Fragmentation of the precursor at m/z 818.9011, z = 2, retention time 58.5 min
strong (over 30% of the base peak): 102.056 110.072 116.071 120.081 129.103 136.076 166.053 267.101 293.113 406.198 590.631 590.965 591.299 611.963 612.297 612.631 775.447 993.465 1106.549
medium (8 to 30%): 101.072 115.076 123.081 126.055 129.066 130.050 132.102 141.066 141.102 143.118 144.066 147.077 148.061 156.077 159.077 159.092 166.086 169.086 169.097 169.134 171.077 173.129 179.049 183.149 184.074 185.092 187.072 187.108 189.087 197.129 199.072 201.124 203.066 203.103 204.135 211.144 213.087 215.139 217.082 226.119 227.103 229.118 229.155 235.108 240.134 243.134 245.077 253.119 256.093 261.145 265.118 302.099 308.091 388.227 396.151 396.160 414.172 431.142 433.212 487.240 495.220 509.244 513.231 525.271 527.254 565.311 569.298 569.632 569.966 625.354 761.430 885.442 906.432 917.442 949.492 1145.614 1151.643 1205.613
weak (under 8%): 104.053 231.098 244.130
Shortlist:
* ESGGTVLSTNWSDVGK (confidence 0.90)
Elemental formula: C69H109N19O27 | Mass error: +8.3 ppm | Intensity explained: 15% | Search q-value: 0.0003 | Precursor neutral mass: 1635.788 Da
Annotated peaks: 204.135 -> y2 | 906.432 -> y8 | 993.465 -> y9 | 1106.549 -> y10 | 1205.613 -> y11 | 217.082 -> b2 | 129.103 -> y1-H2O | 187.108 -> y2-NH3 | 199.072 -> b2-H2O | 256.093 -> b3-H2O | 513.231 -> b6-H2O | 102.056 -> a1 | 189.087 -> a2 | 159.092 -> W immonium

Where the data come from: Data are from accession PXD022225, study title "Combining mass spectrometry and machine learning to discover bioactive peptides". Sampled organism(s): Mus musculus. Experimental condition: material: brain; strain: C57BL/KS; genotype: Lepr db/+; health: lean control; time: age 15 weeks. Which protease was used? None; the peptides were measured undigested. Fragmented by HCD.